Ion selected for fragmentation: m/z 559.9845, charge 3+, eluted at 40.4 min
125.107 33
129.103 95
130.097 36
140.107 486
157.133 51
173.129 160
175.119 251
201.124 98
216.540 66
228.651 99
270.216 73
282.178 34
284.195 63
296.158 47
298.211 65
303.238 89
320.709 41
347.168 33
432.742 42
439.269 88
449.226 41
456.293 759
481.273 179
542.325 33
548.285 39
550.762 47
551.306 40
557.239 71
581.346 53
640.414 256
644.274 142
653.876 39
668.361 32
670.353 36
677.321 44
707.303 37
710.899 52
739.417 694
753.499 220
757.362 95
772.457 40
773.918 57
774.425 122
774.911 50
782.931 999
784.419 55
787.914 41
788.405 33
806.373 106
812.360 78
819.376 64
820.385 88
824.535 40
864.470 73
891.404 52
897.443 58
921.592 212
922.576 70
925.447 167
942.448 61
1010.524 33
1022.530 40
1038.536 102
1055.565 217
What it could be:
#1 LSGNNRDPALK(prop)PK(prop)R (prob. 90%)
Precursor error: -0.3 ppm
Backbone bonds with an ion: 10 of 13
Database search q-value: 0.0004
From protein: RNA demethylase ALKBH5 (ALKBH5, Q6P6C2)
Residues: 311-324
Organism: Homo sapiens
Observed mass: 1676.932 Da
Explained peaks: y13++ at 782.93 | y3 at 456.29 | y12++ at 739.42 | y4 at 640.41 | y1 at 175.12 | y5 at 753.50 | y7 at 921.59 | b9 at 925.45 | a2 at 173.13 | y13-NH3++ at 774.43 | b10 at 1038.54 | y3++ at 228.65 | b2 at 201.12 | b7 at 757.36 | y3-NH3 at 439.27 | int LK(prop)-CO at 270.22 | int LK(prop) at 298.21 | y13-H2O++ at 773.92 | y11++ at 710.90 | y4++ at 320.71 | y6 at 824.54 | y10++ at 653.88

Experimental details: Organism: Homo sapiens. Experimental condition: strain: U2OS; material: cells (histone gel bands from total extract). Peptides were generated by digestion with trypsin. The instrument was Q Exactive HF, and the fragmentation method was HCD.